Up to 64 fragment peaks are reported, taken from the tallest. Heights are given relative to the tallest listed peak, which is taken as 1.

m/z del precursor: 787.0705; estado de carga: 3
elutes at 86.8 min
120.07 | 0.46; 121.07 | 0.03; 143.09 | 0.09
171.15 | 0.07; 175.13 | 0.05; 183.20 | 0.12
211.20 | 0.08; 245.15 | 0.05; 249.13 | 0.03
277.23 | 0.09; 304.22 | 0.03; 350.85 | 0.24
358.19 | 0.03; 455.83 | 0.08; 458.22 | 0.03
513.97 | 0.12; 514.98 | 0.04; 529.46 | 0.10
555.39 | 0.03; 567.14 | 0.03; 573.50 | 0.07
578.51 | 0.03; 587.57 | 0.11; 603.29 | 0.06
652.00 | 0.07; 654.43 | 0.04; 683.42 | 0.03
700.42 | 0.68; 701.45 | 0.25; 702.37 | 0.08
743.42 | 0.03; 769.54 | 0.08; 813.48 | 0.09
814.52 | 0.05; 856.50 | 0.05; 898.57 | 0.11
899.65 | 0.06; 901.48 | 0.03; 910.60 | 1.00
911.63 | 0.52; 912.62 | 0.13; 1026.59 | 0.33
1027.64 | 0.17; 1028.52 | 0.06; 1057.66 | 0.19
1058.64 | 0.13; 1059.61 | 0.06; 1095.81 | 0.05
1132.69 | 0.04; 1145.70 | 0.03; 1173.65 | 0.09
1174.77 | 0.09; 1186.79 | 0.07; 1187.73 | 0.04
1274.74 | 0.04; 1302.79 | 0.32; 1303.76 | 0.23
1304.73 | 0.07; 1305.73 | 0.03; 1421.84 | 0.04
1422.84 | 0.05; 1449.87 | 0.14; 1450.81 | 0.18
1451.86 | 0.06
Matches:
* AVLDRVDEQFEFPLPAVEER [confident]
Modified residues: none
Molecular formula: C106H163N27O34
Error: +1.7 ppm
Intensity explained: 76%
Backbone bonds with an ion: 13 of 19
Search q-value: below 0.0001
Source protein: ATPase, AAA family protein (TGME49_234420, A0A125YNK2)
Residues: 459-478
Peaks accounted for: {"120.07": "F immonium", "171.15": "b2", "175.13": "y1", "304.22": "y2", "350.85": "y6++", "455.83": "y8++", "513.97": "b9++", "529.46": "y9++", "555.39": "b5", "578.51": "b10-H2O++", "587.57": "b10++", "603.29": "y5", "652.00": "b11++", "683.42": "y6-NH3", "700.42": "y6", "701.45": "y6 isotope", "769.54": "b7", "813.48": "y7", "814.52": "y7 isotope", "898.57": "b8", "899.65": "b8 isotope", "910.60": "y8", "911.63": "y8 isotope", "1026.59": "b9", "1027.64": "b9 isotope", "1057.66": "y9", "1058.64": "y9 isotope", "1173.65": "b10", "1186.79": "y10", "1187.73": "y10 isotope", "1302.79": "b11", "1303.76": "b11 isotope", "1449.87": "b12"}

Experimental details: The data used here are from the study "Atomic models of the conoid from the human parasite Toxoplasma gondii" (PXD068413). organism=Toxoplasma gondii. Protease for the digest: trypsin. Acquisition was done on Orbitrap Eclipse. Fragment masses are of low resolution, good to about 0.5 m/z.